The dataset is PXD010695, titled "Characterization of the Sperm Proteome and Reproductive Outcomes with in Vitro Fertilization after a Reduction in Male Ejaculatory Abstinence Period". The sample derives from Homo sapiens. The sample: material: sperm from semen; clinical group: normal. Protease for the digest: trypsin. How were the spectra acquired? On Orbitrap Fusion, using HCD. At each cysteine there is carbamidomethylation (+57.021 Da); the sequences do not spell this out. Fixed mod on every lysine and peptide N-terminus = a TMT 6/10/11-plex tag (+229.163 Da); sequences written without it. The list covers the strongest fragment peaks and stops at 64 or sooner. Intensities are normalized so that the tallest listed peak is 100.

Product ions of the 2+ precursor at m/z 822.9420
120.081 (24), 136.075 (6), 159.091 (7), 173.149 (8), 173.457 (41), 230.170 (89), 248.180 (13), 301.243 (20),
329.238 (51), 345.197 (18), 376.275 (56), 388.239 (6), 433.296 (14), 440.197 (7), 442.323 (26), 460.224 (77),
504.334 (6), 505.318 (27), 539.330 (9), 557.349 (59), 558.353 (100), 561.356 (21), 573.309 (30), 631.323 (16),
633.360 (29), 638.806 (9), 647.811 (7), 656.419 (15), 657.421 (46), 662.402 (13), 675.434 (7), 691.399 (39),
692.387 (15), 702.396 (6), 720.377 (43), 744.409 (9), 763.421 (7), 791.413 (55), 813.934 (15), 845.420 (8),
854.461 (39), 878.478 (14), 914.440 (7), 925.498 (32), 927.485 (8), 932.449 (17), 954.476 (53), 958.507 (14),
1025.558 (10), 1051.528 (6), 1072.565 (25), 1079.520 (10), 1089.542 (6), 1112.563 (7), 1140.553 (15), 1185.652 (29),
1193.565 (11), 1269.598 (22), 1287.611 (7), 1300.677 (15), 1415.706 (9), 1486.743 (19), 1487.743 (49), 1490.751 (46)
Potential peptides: {"DDLFAYWEK": 0.99}
Error: +5.7 ppm; Share of listed intensity explained: 48%; Protein: Golgi-associated RAB2 interactor protein 4 (GARIN4, Q8IYT1); Protein positions: 161-169; Species: Homo sapiens; Order not fixed by the main ion series: none
Interpreted peaks: 230.17 -> tag ion, 460.22 -> b2, 376.28 -> y1, 791.41 -> b5, 954.48 -> b6, 720.38 -> b4, 691.40 -> y3, 854.46 -> y4, 925.50 -> y5, 573.31 -> b3, 1185.65 -> y7, 505.32 -> y2, 1072.57 -> y6, 120.08 -> imm. F, 1269.60 -> b8, 345.20 -> b1, 813.93 -> p-H2O++, 1140.55 -> b7, 1300.68 -> y8, 763.42 -> a5, 159.09 -> imm. W, 1112.56 -> a7, 136.08 -> imm. Y